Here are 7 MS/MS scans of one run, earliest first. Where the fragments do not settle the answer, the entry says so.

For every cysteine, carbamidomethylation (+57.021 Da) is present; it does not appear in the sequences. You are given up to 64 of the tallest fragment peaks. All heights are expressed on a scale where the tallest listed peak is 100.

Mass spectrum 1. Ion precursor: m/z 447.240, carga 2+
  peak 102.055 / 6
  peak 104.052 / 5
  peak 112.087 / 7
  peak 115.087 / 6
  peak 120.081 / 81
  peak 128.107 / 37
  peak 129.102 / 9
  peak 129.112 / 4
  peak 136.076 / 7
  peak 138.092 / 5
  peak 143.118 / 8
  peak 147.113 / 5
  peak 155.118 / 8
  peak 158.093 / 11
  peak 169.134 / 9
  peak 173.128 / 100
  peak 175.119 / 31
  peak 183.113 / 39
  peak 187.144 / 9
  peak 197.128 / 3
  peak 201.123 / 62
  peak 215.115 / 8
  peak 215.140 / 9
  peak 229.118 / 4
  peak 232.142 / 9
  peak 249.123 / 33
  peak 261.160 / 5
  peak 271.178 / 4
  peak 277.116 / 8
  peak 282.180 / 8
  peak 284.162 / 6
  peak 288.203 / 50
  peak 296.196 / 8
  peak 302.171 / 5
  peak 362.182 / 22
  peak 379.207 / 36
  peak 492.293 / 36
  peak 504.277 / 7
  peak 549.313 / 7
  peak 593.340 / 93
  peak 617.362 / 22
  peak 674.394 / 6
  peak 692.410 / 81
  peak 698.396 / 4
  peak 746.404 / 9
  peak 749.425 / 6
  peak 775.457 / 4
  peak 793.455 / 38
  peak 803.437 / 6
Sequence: FELTDLR
Posterior probability: 85%
Next best: another sequence or form (15%)
Elemental formula: C40H64N10O13; Observed mass: 892.465 Da; Residues the ladder does not order: T4-D5
Marked peaks:
  peak 102.055 / 6 <immonium E>
  peak 104.052 / 5 <n/a>
  peak 112.087 / 7 <immonium R-17>
  peak 115.087 / 6 <n/a>
  peak 120.081 / 81 <immonium F>
  peak 128.107 / 37 <n/a>
  peak 129.102 / 9 <n/a>
  peak 129.112 / 4 <immonium R>
  peak 136.076 / 7 <n/a>
  peak 138.092 / 5 <n/a>
  peak 143.118 / 8 <n/a>
  peak 147.113 / 5 <n/a>
  peak 155.118 / 8 <n/a>
  peak 158.093 / 11 <y1-17>
  peak 169.134 / 9 <n/a>
  peak 173.128 / 100 <n/a>
  peak 175.119 / 31 <y1>
  peak 183.113 / 39 <n/a>
  peak 187.144 / 9 <n/a>
  peak 197.128 / 3 <n/a>
  peak 201.123 / 62 <n/a>
  peak 215.115 / 8 <n/a>
  peak 215.140 / 9 <n/a>
  peak 229.118 / 4 <n/a>
  peak 232.142 / 9 <n/a>
  peak 249.123 / 33 <a2>
  peak 261.160 / 5 <n/a>
  peak 271.178 / 4 <y2-17>
  peak 277.116 / 8 <b2>
  peak 282.180 / 8 <n/a>
  peak 284.162 / 6 <n/a>
  peak 288.203 / 50 <y2>
  peak 296.196 / 8 <n/a>
  peak 302.171 / 5 <n/a>
  peak 362.182 / 22 <n/a>
  peak 379.207 / 36 <n/a>
  peak 492.293 / 36 <n/a>
  peak 504.277 / 7 <y4>
  peak 549.313 / 7 <n/a>
  peak 593.340 / 93 <n/a>
  peak 617.362 / 22 <y5>
  peak 674.394 / 6 <n/a>
  peak 692.410 / 81 <n/a>
  peak 698.396 / 4 <n/a>
  peak 746.404 / 9 <y6>
  peak 749.425 / 6 <n/a>
  peak 775.457 / 4 <n/a>
  peak 793.455 / 38 <n/a>
  peak 803.437 / 6 <n/a>
Probably mixed in: VTVTIFGR, 2+, precursor 446.77. Ions: b2 201.123, y2 232.142, y3 379.207, y4 492.293, y5 593.340, y6 692.410, y7 793.455

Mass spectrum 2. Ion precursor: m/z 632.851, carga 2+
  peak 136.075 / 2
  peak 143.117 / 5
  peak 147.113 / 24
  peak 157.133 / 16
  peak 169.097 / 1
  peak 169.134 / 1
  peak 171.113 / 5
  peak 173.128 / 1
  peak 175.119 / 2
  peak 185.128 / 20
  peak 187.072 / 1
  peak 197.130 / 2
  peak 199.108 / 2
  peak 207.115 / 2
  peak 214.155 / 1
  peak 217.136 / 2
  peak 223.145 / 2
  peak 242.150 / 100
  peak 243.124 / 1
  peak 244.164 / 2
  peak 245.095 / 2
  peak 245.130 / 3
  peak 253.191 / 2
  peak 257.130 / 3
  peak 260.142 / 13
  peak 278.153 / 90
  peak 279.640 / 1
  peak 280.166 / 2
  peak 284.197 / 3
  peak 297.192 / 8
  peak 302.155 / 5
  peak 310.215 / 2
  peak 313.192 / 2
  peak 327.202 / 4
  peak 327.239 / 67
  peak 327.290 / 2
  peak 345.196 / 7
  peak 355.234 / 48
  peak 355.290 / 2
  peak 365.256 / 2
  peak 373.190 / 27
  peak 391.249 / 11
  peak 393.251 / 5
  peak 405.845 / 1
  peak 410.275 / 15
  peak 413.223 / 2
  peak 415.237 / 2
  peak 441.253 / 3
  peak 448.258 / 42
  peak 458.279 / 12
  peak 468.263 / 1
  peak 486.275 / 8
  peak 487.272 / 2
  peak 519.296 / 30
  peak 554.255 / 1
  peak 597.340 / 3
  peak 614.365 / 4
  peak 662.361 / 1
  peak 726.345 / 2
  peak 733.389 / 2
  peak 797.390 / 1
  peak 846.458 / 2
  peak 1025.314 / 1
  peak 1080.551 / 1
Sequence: AIGLLATAYPM(+15.99)K
Posterior probability: 40%
Next best: another sequence or form (60%)
Observed mass: 1263.687 Da
Marked peaks:
  peak 136.075 / 2 <immonium Y>
  peak 143.117 / 5 <n/a>
  peak 147.113 / 24 <y1>
  peak 157.133 / 16 <a2>
  peak 169.097 / 1 <n/a>
  peak 169.134 / 1 <n/a>
  peak 171.113 / 5 <n/a>
  peak 173.128 / 1 <n/a>
  peak 175.119 / 2 <n/a>
  peak 185.128 / 20 <b2>
  peak 187.072 / 1 <n/a>
  peak 197.130 / 2 <n/a>
  peak 199.108 / 2 <n/a>
  peak 207.115 / 2 <n/a>
  peak 214.155 / 1 <a3>
  peak 217.136 / 2 <n/a>
  peak 223.145 / 2 <n/a>
  peak 242.150 / 100 <b3>
  peak 243.124 / 1 <n/a>
  peak 244.164 / 2 <n/a>
  peak 245.095 / 2 <n/a>
  peak 245.130 / 3 <n/a>
  peak 253.191 / 2 <n/a>
  peak 257.130 / 3 <n/a>
  peak 260.142 / 13 <n/a>
  peak 278.153 / 90 <n/a>
  peak 279.640 / 1 <n/a>
  peak 280.166 / 2 <n/a>
  peak 284.197 / 3 <int IGL>
  peak 297.192 / 8 <n/a>
  peak 302.155 / 5 <n/a>
  peak 310.215 / 2 <n/a>
  peak 313.192 / 2 <n/a>
  peak 327.202 / 4 <y3-64>
  peak 327.239 / 67 <a4>
  peak 327.290 / 2 <n/a>
  peak 345.196 / 7 <n/a>
  peak 355.234 / 48 <b4>
  peak 355.290 / 2 <n/a>
  peak 365.256 / 2 <n/a>
  peak 373.190 / 27 <y3-18>
  peak 391.249 / 11 <n/a>
  peak 393.251 / 5 <n/a>
  peak 405.845 / 1 <n/a>
  peak 410.275 / 15 <n/a>
  peak 413.223 / 2 <n/a>
  peak 415.237 / 2 <n/a>
  peak 441.253 / 3 <n/a>
  peak 448.258 / 42 <n/a>
  peak 458.279 / 12 <n/a>
  peak 468.263 / 1 <n/a>
  peak 486.275 / 8 <n/a>
  peak 487.272 / 2 <n/a>
  peak 519.296 / 30 <n/a>
  peak 554.255 / 1 <y4>
  peak 597.340 / 3 <y11^2+>
  peak 614.365 / 4 <n/a>
  peak 662.361 / 1 <n/a>
  peak 726.345 / 2 <y6>
  peak 733.389 / 2 <y7-64>
  peak 797.390 / 1 <y7>
  peak 846.458 / 2 <n/a>
  peak 1025.314 / 1 <n/a>
  peak 1080.551 / 1 <n/a>

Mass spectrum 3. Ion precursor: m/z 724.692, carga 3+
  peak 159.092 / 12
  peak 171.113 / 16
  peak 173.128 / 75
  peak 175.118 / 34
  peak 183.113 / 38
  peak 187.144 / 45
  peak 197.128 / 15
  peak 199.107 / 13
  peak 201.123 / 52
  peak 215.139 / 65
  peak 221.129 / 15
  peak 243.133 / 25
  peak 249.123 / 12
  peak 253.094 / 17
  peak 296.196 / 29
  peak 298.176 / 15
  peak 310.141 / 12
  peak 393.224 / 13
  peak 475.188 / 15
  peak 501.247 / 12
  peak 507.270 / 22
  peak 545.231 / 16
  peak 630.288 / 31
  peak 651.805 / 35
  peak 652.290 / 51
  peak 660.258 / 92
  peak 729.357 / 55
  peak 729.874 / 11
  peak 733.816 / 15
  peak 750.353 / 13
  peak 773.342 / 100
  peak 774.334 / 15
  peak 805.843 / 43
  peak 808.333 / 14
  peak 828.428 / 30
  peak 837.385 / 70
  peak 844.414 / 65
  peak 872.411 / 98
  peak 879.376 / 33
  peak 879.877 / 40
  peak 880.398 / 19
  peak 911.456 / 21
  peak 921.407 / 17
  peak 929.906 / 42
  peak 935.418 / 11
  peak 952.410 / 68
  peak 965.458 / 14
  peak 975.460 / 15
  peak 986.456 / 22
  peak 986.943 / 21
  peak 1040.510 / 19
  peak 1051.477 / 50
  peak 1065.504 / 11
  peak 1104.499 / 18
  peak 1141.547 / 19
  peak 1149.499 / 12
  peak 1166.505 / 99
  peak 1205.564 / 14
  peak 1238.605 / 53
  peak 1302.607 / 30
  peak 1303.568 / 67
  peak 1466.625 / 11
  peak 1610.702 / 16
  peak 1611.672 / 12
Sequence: no confident match
Observed mass: 2171.054 Da

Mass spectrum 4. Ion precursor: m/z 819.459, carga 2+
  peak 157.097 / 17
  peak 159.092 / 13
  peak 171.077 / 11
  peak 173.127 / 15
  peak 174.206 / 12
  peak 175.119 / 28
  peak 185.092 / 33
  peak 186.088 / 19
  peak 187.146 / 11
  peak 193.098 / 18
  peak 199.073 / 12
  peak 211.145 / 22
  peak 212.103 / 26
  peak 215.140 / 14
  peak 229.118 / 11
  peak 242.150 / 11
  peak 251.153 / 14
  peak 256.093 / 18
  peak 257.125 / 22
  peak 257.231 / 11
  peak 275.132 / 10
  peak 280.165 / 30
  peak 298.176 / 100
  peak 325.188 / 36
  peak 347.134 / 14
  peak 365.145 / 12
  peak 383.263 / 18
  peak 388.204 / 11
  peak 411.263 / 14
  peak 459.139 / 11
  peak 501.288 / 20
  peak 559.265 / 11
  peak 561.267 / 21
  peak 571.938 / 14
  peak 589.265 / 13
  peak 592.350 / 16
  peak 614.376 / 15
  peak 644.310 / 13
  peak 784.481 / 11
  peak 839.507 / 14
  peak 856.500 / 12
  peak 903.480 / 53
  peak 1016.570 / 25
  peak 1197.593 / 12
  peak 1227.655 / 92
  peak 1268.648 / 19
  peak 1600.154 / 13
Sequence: SPLLPNLPTVSESGVK
Posterior probability: 90%
Next best: -
Elemental formula: C73H124N18O24; Observed mass: 1636.903 Da; Residues the ladder does not order: S1-P2, P5-N6, P8-K16
Marked peaks:
  peak 157.097 / 17 <a2>
  peak 159.092 / 13 <n/a>
  peak 171.077 / 11 <n/a>
  peak 173.127 / 15 <n/a>
  peak 174.206 / 12 <n/a>
  peak 175.119 / 28 <n/a>
  peak 185.092 / 33 <b2>
  peak 186.088 / 19 <n/a>
  peak 187.146 / 11 <n/a>
  peak 193.098 / 18 <n/a>
  peak 199.073 / 12 <n/a>
  peak 211.145 / 22 <n/a>
  peak 212.103 / 26 <n/a>
  peak 215.140 / 14 <n/a>
  peak 229.118 / 11 <n/a>
  peak 242.150 / 11 <n/a>
  peak 251.153 / 14 <n/a>
  peak 256.093 / 18 <n/a>
  peak 257.125 / 22 <n/a>
  peak 257.231 / 11 <n/a>
  peak 275.132 / 10 <n/a>
  peak 280.165 / 30 <b3-18>
  peak 298.176 / 100 <b3>
  peak 325.188 / 36 <int LPN>
  peak 347.134 / 14 <n/a>
  peak 365.145 / 12 <n/a>
  peak 383.263 / 18 <a4>
  peak 388.204 / 11 <n/a>
  peak 411.263 / 14 <b4>
  peak 459.139 / 11 <n/a>
  peak 501.288 / 20 <n/a>
  peak 559.265 / 11 <n/a>
  peak 561.267 / 21 <n/a>
  peak 571.938 / 14 <n/a>
  peak 589.265 / 13 <n/a>
  peak 592.350 / 16 <n/a>
  peak 614.376 / 15 <n/a>
  peak 644.310 / 13 <n/a>
  peak 784.481 / 11 <n/a>
  peak 839.507 / 14 <n/a>
  peak 856.500 / 12 <n/a>
  peak 903.480 / 53 <y9>
  peak 1016.570 / 25 <y10>
  peak 1197.593 / 12 <n/a>
  peak 1227.655 / 92 <y12>
  peak 1268.648 / 19 <n/a>
  peak 1600.154 / 13 <n/a>

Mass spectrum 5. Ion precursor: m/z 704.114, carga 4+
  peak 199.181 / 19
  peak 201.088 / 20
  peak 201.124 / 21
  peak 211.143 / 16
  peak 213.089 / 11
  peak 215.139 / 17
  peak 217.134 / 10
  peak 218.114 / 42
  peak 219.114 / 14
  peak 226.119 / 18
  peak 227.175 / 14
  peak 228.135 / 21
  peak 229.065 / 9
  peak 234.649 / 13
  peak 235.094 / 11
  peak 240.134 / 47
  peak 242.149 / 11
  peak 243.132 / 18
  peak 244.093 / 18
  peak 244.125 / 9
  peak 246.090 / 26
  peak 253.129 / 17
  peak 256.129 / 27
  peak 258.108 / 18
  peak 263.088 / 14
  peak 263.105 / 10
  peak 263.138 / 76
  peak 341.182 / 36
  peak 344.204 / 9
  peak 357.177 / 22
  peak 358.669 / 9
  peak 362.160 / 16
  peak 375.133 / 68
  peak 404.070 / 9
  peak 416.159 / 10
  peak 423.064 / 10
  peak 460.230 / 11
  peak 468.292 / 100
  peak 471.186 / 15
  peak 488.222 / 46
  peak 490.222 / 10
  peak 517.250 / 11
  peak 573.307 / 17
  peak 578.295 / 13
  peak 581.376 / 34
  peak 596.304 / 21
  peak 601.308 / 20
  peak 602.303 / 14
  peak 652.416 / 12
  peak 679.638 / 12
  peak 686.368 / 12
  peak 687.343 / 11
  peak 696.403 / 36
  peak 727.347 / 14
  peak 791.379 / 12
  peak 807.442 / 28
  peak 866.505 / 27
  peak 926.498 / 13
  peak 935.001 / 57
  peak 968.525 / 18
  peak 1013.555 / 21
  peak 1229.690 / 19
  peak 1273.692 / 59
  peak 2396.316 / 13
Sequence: no reliable match
Observed mass: 2812.427 Da

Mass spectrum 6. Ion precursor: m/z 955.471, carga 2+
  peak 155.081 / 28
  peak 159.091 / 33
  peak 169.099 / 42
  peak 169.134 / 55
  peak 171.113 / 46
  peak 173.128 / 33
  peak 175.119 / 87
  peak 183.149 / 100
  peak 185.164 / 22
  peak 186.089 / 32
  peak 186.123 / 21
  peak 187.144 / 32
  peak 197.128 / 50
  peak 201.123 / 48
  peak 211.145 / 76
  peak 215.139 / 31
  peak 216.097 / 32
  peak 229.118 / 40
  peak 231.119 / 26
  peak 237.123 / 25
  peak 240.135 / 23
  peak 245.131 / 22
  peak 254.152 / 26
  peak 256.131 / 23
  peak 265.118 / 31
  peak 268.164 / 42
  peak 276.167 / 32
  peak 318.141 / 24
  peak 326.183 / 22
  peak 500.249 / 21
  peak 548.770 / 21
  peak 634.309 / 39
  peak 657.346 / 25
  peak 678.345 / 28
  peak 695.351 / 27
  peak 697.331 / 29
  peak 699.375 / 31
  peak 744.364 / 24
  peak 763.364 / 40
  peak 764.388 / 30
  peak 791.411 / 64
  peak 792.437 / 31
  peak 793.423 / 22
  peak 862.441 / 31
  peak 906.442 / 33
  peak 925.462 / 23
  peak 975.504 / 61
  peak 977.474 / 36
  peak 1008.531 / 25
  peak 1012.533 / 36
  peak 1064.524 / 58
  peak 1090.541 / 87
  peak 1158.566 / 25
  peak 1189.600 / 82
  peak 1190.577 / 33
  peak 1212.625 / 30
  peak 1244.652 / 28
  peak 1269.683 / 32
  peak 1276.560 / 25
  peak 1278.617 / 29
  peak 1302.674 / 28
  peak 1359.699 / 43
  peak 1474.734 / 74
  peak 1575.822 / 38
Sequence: ATYTNGLVDLVEWCLR
Posterior probability: 90%
Next best: -
Elemental formula: C85H132N22O26S; Observed mass: 1908.927 Da; Residues the ladder does not order: A1-N5, W13-L15
Marked peaks:
  peak 155.081 / 28 <b2-18>
  peak 159.091 / 33 <immonium W>
  peak 169.099 / 42 <n/a>
  peak 169.134 / 55 <n/a>
  peak 171.113 / 46 <n/a>
  peak 173.128 / 33 <n/a>
  peak 175.119 / 87 <y1>
  peak 183.149 / 100 <n/a>
  peak 185.164 / 22 <n/a>
  peak 186.089 / 32 <n/a>
  peak 186.123 / 21 <n/a>
  peak 187.144 / 32 <n/a>
  peak 197.128 / 50 <n/a>
  peak 201.123 / 48 <n/a>
  peak 211.145 / 76 <n/a>
  peak 215.139 / 31 <n/a>
  peak 216.097 / 32 <n/a>
  peak 229.118 / 40 <n/a>
  peak 231.119 / 26 <n/a>
  peak 237.123 / 25 <n/a>
  peak 240.135 / 23 <n/a>
  peak 245.131 / 22 <n/a>
  peak 254.152 / 26 <n/a>
  peak 256.131 / 23 <n/a>
  peak 265.118 / 31 <n/a>
  peak 268.164 / 42 <n/a>
  peak 276.167 / 32 <n/a>
  peak 318.141 / 24 <b3-18>
  peak 326.183 / 22 <n/a>
  peak 500.249 / 21 <n/a>
  peak 548.770 / 21 <n/a>
  peak 634.309 / 39 <y4>
  peak 657.346 / 25 <n/a>
  peak 678.345 / 28 <n/a>
  peak 695.351 / 27 <n/a>
  peak 697.331 / 29 <n/a>
  peak 699.375 / 31 <n/a>
  peak 744.364 / 24 <n/a>
  peak 763.364 / 40 <y5>
  peak 764.388 / 30 <n/a>
  peak 791.411 / 64 <n/a>
  peak 792.437 / 31 <n/a>
  peak 793.423 / 22 <n/a>
  peak 862.441 / 31 <y6>
  peak 906.442 / 33 <n/a>
  peak 925.462 / 23 <n/a>
  peak 975.504 / 61 <y7>
  peak 977.474 / 36 <n/a>
  peak 1008.531 / 25 <n/a>
  peak 1012.533 / 36 <n/a>
  peak 1064.524 / 58 <n/a>
  peak 1090.541 / 87 <y8>
  peak 1158.566 / 25 <n/a>
  peak 1189.600 / 82 <y9>
  peak 1190.577 / 33 <n/a>
  peak 1212.625 / 30 <n/a>
  peak 1244.652 / 28 <n/a>
  peak 1269.683 / 32 <n/a>
  peak 1276.560 / 25 <n/a>
  peak 1278.617 / 29 <n/a>
  peak 1302.674 / 28 <y10>
  peak 1359.699 / 43 <y11>
  peak 1474.734 / 74 <n/a>
  peak 1575.822 / 38 <n/a>

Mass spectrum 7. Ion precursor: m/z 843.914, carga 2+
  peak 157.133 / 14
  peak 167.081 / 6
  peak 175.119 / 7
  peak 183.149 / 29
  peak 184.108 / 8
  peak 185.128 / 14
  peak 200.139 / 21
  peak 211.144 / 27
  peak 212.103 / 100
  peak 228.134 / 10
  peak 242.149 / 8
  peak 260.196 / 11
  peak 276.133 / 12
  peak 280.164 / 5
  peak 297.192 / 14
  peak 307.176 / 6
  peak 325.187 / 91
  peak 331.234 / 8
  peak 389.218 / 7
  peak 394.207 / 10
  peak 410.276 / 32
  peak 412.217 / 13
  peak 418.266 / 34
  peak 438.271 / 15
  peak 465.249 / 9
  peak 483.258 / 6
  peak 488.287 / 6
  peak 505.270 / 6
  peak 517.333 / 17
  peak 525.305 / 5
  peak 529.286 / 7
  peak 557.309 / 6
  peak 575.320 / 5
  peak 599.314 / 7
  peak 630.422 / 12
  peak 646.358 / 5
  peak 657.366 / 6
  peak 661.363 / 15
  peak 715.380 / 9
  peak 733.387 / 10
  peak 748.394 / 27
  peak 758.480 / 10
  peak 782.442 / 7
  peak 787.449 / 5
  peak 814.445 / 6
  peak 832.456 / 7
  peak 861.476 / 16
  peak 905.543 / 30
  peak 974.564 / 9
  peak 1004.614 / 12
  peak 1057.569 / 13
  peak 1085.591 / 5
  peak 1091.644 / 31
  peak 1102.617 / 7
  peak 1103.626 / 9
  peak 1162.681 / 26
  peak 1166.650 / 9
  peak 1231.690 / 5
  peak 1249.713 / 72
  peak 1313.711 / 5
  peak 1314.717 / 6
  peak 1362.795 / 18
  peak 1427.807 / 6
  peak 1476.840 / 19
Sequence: no peptide assigned
Observed mass: 1685.813 Da
Part of the spectrum fits: ALLTAERPSLNFLQLLSGVASATR, 3+, precursor 843.48. Ions: y1 175.119, b2 185.128, y5 505.270, y7 661.363, y8 748.394, y9 861.476, y10 974.564, y11 1102.617, b11 1166.650

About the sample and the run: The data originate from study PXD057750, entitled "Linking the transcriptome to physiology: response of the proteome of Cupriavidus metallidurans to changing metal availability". The sample comes from Cupriavidus metallidurans CH34. Experimental condition: medium: Tris-buffered mineral salt medium with sodium gluconate. Digestion protease: trypsin. MS/MS on Orbitrap Exploris 480, fragmentation by HCD.